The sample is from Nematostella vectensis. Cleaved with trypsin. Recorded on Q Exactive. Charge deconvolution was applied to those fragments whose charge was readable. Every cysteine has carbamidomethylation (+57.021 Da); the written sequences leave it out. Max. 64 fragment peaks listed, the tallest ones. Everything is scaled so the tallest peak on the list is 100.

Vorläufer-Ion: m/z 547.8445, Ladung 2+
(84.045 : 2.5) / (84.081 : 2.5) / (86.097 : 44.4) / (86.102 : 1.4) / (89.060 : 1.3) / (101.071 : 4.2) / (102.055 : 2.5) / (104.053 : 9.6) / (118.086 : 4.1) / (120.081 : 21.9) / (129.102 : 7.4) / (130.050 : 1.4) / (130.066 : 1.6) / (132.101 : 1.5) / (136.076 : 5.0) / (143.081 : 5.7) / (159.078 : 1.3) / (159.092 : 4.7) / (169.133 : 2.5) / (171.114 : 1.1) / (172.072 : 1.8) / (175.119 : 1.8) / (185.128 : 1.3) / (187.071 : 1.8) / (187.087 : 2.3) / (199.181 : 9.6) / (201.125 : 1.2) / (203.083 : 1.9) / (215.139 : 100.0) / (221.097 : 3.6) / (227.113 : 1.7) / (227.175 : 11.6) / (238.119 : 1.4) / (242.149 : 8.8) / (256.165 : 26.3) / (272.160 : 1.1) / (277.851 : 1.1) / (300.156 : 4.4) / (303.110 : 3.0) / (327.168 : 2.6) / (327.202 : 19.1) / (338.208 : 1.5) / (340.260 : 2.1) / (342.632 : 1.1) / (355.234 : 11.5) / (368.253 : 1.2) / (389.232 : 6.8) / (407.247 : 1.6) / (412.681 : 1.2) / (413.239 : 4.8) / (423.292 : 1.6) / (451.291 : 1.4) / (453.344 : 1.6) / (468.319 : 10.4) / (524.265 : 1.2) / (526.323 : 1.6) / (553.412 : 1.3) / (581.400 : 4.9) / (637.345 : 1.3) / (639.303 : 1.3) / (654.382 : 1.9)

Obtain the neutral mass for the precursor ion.
1093.674 Da, found by subtracting 1.00728 from the m/z and multiplying the difference by 2.

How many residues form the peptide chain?
10 residues long.

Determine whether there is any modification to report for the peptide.
No, nothing to report.

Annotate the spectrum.
ion	m/z
y1+ +V	118.086
y2+ +P	215.139
b2+ +IL	227.175
b3+ +L	340.260
b4+ +Q	468.319
b5+ +L	581.400
b4-NH3+	451.291
a2+	199.181
int. GE-CO	159.078
int. IG	171.114
int. GE	187.071
int. LQ	242.149
int. IGE	300.156
int. LLQ	355.234
int. LIGE	413.239
imm E-H2O	84.045
imm L/I	86.097
imm Q	101.071
imm E	102.055

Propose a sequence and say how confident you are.
ILLQLIGEPV
Confidence: almost certain

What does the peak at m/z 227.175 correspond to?
m/z 227.175 is identified as b2+, representing the first 2 residues (IL), charge 1+.